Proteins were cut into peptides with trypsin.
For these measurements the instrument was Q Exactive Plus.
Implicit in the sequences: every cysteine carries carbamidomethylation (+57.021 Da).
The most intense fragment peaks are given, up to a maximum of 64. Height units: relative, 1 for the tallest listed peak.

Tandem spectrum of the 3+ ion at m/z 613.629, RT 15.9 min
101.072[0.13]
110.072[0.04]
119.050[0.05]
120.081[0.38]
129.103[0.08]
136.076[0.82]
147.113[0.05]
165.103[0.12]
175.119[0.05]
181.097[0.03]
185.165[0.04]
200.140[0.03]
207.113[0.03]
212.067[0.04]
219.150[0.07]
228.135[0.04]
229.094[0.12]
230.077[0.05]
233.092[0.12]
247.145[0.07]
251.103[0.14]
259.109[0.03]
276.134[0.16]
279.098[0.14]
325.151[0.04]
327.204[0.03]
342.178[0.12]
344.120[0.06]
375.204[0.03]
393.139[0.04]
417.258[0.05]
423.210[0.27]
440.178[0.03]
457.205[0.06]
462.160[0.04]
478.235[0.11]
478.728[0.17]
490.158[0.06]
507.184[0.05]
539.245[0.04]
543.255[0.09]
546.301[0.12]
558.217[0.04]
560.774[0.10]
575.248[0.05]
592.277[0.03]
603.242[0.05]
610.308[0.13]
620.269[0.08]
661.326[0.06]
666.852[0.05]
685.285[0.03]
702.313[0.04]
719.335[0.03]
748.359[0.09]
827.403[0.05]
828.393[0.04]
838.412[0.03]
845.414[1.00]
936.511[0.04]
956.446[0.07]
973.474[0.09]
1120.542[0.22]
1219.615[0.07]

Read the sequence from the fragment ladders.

The precursor appears at m/z 613.629 with charge 3+; its neutral mass is 1837.865 Da.

From the C-terminus, the y series, with water plus one proton (19.018) as its origin:
y1 175.119: +156.101 = R
y3 417.258: +242.139 = tentatively E + L/I, or K + N, order unknown
y4 546.301: +129.043 = E
y5 661.326: +115.025 = D
y6 748.359: +87.033 = S
y7 845.414: +97.055 = P
y8 973.474: +128.060 = Q
y9 1120.542: +147.068 = F
y10 1219.615: +99.073 = V
Whole peptide (MH+) minus the last y ion: 619.26 = a gap of unknown composition

The b series is read from the N-terminus and starts from a proton (1.007):
b2 279.098: +278.091 = tentatively D + Y, or F + M, or M + M(+15.99), order unknown
b3 393.139: +114.041 = N
b4 507.184: +114.045 = N
b5 620.269: +113.085 = L/I
b6 719.335: +99.066 = V

What the steps support is <gap 278.091>NNLVFQPSDE<gap 242.139>R; they leave the rest open. Read L as L or I.

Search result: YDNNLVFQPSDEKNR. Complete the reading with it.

The gap of 278.091 is YD, calculated 278.090.
The gap of 242.139 is KN, calculated 242.138.
Total: 1837.859 Da calculated, 1837.865 Da from the precursor.

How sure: almost certain, 99%
Peak identities: 101.072 = immonium Q, 120.081 = immonium F, 136.076 = immonium Y, 175.119 = y1+, 200.140 = int NL-CO, 219.150 = int VF-CO, 228.135 = int NL, 229.094 = int NN, 230.077 = int DN, 247.145 = int VF, 251.103 = a2+, 276.134 = int FQ, 279.098 = b2+, 327.204 = int NLV, 342.178 = int NNL, 344.120 = int DNN, 375.204 = int VFQ, 393.139 = b3+, 417.258 = y3+, 423.210 = y7++, 457.205 = int DNNL, 478.235 = y8-H2O++, 478.728 = y8-NH3++, 490.158 = b4-NH3+, 507.184 = b4+, 546.301 = y4+, 560.774 = y9++, 592.277 = a5+, 603.242 = b5-NH3+, 610.308 = y10++, 620.269 = b5+, 661.326 = y5+, 666.852 = y11++, 702.313 = b6-NH3+, 719.335 = b6+, 748.359 = y6+, 827.403 = y7-H2O+, 828.393 = y7-NH3+, 838.412 = y14++, 845.414 = y7+, 956.446 = y8-NH3+, 973.474 = y8+, 1120.542 = y9+, 1219.615 = y10+